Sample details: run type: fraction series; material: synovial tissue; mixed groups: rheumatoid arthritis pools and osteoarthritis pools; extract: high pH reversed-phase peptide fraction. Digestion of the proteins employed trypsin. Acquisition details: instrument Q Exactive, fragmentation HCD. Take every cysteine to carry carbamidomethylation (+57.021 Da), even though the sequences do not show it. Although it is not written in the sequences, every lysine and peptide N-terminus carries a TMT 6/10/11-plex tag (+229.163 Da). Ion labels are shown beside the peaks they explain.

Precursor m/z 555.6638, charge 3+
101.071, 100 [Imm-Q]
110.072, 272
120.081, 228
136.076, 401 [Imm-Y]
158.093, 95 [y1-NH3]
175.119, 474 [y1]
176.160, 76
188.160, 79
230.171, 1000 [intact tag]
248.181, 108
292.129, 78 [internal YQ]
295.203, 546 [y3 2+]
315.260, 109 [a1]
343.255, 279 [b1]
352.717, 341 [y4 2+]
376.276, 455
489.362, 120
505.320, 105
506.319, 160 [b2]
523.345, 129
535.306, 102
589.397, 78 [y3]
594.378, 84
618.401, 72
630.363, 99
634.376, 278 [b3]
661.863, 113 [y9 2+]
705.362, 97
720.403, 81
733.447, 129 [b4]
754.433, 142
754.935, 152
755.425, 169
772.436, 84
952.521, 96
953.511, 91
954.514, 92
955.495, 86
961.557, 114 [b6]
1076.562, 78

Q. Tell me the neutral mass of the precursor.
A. Subtract 1.00728 from the m/z and multiply the result by 3: 1663.970 Da.

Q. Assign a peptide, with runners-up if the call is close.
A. {"LYQVLDDGKR": "99%"}

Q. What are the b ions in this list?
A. b1, b2, b3, b4 and b6.